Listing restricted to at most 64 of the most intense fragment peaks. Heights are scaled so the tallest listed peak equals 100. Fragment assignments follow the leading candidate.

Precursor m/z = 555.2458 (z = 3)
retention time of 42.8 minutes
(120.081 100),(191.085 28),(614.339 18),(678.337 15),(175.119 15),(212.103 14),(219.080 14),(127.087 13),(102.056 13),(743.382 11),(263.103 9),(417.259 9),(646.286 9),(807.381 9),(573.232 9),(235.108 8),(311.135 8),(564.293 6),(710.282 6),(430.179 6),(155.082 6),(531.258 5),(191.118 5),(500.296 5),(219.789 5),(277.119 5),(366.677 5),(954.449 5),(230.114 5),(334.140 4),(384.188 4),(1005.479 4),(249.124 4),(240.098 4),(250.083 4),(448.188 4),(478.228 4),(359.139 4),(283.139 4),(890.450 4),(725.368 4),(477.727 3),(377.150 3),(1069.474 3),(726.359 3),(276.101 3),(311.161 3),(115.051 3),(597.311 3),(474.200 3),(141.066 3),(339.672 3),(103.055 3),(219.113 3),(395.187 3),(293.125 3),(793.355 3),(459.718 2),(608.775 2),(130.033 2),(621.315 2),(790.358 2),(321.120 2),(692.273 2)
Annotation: E immonium (102.056), F immonium (120.081), b2-CH4SO (155.082), y1 (175.119), a2 (191.085), internal-AF-CO (191.118), b3-CH4SO (212.103), b2 (219.080), internal-AF (219.113), internal-AGT (230.114), internal-FD-CO (235.108), internal-FE-CO (249.124), internal-FD (263.103), b3 (276.101), internal-FE (277.119), internal-AFD (334.140), y4++ (339.672), b4-H2O (359.139), b4 (377.150), b5-CH4SO (384.188), y5-H2O++ (395.187), y2 (417.259), b5-H2O (430.179), b5 (448.188), y6++ (477.727), y6++ 13C (478.228), y3-CH4SO (500.296), b6-CH4SO (531.258), y3 (564.293), y8++ (608.775), y4-CH4SO (614.339), b7-CH4SO (646.286), y4 (678.337), b7-H2O (692.273), b7 (710.282), y5-CH4SO (743.382), y5-NH3 (790.358), b8-CH4SO (793.355), y5 (807.381), y6-CH4SO (890.450), y6 (954.449), y7-CH4SO (1005.479), y7 (1069.474)
Candidates, best first:
1. M[Oxidation]AGTAFDFENM[Oxidation]K[GG]R (prob. 99%)
Chemical formula: C69H106N20O24S2
Theoretical neutral mass: 1662.7130 Da
Backbone bonds with an ion: 11 of 12
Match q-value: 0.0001
Observed mass: 1662.716 Da
Residues the ladder does not order: M1-A2

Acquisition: Sampled organism(s): Homo sapiens. Conditions of this sample: strain: U2OS; material: cells; treatment: MG132 (proteasome inhibitor); dose: 10 µM; time: 4 h; medium: DMEM with 10% fetal bovine serum; extract: diGly (K-ε-GG) antibody enrichment; fraction: pool P2. The protease used was trypsin. Instrument: Q Exactive, HCD.